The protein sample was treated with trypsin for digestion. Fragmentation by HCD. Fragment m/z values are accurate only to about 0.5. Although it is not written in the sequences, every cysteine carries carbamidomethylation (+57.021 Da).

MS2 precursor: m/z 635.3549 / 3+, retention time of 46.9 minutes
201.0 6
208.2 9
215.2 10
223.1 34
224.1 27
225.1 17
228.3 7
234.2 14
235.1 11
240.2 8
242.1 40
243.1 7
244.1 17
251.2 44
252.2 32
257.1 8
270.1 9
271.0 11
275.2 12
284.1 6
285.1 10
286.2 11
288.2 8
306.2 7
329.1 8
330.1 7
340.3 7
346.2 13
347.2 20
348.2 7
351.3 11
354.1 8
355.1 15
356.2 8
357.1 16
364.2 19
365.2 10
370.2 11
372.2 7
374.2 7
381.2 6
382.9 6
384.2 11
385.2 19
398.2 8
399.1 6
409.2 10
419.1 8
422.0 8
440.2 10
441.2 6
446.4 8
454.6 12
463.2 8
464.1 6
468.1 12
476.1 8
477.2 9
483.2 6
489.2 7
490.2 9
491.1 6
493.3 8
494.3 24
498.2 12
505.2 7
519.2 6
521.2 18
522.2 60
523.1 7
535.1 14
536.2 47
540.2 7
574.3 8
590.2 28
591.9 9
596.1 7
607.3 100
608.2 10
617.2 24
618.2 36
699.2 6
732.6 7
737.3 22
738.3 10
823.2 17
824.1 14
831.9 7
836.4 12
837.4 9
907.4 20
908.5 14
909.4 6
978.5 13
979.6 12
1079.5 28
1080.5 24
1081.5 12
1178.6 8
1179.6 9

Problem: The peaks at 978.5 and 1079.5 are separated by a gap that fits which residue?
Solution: The difference is 101.0, which corresponds to threonine (T), residue mass 101.0.

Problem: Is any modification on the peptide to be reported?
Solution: No, nothing to report.

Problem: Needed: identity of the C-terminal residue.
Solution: K = lysine.

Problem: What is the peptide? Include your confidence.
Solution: {"LQQAGDLVTAAVYEAVKK": "99%"}

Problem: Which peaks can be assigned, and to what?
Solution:
  242.1 b2+
  223.1 y4++
  1079.5 y10+
  737.3 y6+
  907.4 y8+
  535.1 b11++
  908.5 y8+ M+1
  978.5 y9+
  836.4 y7+
  498.2 b5+
  275.2 y2+
  370.2 b3+
  738.3 y6+ M+1
  490.2 y9++ or b10-H2O++
  574.3 y5+
  257.1 y2-H2O+
  1178.6 y11+
  732.6 y14++
  831.9 y16++
  374.2 y3+
  540.2 y10++

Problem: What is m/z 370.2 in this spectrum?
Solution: mz=370.2; ion=b3+; description=the first 3 residues (LQQ), charge 1+

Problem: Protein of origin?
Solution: Aminopeptidase YwaD (ywaD, P25152), residues 415 to 432.